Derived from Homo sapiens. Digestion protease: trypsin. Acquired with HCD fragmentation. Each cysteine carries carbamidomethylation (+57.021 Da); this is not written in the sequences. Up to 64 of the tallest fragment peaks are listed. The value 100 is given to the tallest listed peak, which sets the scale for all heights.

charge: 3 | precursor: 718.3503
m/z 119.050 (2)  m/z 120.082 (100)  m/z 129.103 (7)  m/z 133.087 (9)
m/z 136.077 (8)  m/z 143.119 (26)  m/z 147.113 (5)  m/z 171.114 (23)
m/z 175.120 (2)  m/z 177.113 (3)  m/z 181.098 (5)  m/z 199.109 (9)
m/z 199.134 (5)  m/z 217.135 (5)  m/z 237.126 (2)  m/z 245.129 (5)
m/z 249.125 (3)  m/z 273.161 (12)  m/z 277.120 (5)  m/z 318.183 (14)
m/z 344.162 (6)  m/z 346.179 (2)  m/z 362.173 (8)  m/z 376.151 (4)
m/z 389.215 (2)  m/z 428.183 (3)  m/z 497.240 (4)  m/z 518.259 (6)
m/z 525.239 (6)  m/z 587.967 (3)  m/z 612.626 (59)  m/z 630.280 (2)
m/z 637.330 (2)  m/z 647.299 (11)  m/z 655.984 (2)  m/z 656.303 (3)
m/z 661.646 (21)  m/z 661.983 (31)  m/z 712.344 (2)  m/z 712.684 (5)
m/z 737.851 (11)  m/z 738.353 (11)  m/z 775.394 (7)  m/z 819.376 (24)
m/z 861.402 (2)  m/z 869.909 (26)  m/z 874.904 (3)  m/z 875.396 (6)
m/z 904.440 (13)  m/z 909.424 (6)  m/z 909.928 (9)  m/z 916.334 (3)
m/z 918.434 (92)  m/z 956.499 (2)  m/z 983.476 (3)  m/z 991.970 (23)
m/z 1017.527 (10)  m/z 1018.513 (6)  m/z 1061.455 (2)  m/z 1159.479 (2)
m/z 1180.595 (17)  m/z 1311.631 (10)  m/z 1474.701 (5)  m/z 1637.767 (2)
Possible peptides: {"GLFPTYYMYLEKEENQK": "99%"}
Modifications: none
Precursor error: +4.8 ppm
Source protein: Tubby-related protein 3 (TULP3, O75386)
Neutral mass: 2152.029 Da
Explained peaks: immonium F (120.08) | y14++ (918.43) | y14+++ (612.63) | y15+++ isotope (661.98) | a2 (143.12) | y13++ (869.91) | y12++ (819.38) | y15++ (991.97) | b2 (171.11) | y15+++ (661.65) | y9 (1180.60) | b3 (318.18) | y7 (904.44) | y11++ isotope (738.35) | y11++ (737.85) | y5 (647.30) | y10 (1311.63) | y8 (1017.53) | internal-PT (199.11) | y14-NH3++ (909.93) | immonium Y (136.08) | internal-PTY (362.17) | y1-H2O (129.10) | y6 (775.39) | internal-PTY-H2O (344.16) | internal-PTYY (525.24) | y14-H2O++ (909.42) | y4 (518.26) | internal-FP-CO (217.14) | internal-FP (245.13) | y1 (147.11) | p-H2O+++ isotope (712.68) | internal-PT-H2O (181.10) | y11 (1474.70) | internal-TYY (428.18) | p-H2O+++ (712.34) | y13-NH3++ (861.40) | y3 (389.22) | y12 (1637.77) | internal-FPT (346.18) | y5-NH3 (630.28)